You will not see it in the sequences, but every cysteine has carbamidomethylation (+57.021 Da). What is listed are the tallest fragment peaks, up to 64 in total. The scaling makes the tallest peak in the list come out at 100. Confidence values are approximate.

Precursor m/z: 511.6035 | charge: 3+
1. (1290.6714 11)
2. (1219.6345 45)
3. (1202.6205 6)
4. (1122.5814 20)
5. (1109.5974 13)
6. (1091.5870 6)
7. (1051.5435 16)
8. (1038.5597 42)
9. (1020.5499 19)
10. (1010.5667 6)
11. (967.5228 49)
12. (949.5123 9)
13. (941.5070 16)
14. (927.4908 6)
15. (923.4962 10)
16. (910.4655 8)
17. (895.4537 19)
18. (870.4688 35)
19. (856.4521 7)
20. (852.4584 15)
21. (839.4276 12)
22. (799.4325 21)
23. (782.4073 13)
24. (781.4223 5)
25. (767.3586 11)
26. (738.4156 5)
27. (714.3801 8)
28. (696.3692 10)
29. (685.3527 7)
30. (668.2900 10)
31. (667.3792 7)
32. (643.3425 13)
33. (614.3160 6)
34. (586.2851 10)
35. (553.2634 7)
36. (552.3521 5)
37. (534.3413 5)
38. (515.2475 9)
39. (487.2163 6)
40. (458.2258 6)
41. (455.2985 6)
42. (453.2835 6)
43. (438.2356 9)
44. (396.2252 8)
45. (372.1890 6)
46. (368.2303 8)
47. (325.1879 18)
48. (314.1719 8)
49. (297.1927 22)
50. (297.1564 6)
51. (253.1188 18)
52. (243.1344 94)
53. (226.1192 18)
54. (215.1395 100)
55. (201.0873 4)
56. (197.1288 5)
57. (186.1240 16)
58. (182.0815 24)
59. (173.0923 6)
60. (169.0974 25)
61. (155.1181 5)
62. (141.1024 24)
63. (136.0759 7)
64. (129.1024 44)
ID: LEAPAGVKVDDGKAY
Probability correct: 99%
Modified residues: none; Precursor error: +0.3 ppm; Intensity explained: 46%; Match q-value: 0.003; Protein match: Cytochrome c domain-containing protein (cyc-1, Q18853); Taxon: Caenorhabditis elegans; Observed mass: 1531.789 Da; Stretches of unproven order: L1-E2, G6-V7, G12-K13
Marked peaks: y(1) at 182.0815; y(2) at 253.1188; y(4) at 438.2356; y(5) at 553.2634; y(6) at 668.2900; y(7) at 767.3586; y(8) at 895.4537; y(10) at 1051.5435; y(11) at 1122.5814; y(12) at 1219.6345; y(13) at 1290.6714; b(2) at 243.1344; b(3) at 314.1719; a(2) at 215.1395; internal PAG at 226.1192; internal APAG at 297.1564; internal PAGV at 325.1879; internal DGKA at 372.1890; internal PAGVK at 453.2835; internal KVDD at 458.2258; internal PAGVKV at 552.3521; imm. Y at 136.0759

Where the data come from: Source species: Caenorhabditis elegans. The proteins had been digested by chymotrypsin.